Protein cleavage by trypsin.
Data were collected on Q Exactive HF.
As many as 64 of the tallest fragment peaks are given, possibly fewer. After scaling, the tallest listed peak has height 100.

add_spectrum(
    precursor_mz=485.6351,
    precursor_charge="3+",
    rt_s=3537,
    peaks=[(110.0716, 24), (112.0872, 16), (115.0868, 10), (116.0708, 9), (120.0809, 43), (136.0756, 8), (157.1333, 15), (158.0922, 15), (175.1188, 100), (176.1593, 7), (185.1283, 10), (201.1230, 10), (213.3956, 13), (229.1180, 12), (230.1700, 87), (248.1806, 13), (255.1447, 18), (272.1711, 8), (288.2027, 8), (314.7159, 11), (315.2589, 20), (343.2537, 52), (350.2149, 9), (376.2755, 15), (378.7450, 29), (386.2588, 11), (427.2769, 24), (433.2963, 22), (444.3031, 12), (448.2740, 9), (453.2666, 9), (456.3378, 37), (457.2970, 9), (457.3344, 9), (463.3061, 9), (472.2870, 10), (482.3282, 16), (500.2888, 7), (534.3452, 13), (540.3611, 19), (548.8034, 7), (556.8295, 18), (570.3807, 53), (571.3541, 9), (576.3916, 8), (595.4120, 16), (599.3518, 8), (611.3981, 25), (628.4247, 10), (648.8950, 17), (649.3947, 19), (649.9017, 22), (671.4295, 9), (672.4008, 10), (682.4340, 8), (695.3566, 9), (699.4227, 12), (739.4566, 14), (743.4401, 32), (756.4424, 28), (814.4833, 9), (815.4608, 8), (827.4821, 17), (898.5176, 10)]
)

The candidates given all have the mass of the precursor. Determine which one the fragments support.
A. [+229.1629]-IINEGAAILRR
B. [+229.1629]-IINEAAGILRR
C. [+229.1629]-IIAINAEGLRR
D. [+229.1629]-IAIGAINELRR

(A)
Matched fragment ions of the b and y series: 14 for A, 10 for B, 7 for C and 4 for D.

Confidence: 99%
Interpreted peaks:
| m/z | ion |
|---|---|
| 112.09 | imm R-NH3 |
| 157.13 | internal AI-CO |
| 158.09 | y1-NH3 |
| 175.12 | y1 |
| 185.13 | internal AI |
| 230.17 | whole tag |
| 314.72 | y5²⁺ |
| 315.26 | a1 |
| 343.25 | b1 |
| 378.75 | y7²⁺ |
| 427.28 | y3-NH3 |
| 444.30 | y3 |
| 456.34 | b2 |
| 457.33 | b2 13C |
| 500.29 | y9²⁺ |
| 540.36 | y4-NH3 |
| 556.83 | y10²⁺ |
| 570.38 | b3 |
| 611.40 | y5-NH3 |
| 628.42 | y5 |
| 671.43 | a4 |
| 682.43 | y6-NH3 |
| 699.42 | b4 |
| 739.46 | y7-NH3 |
| 756.44 | b5 |
| 827.48 | b6 |
| 898.52 | b7 |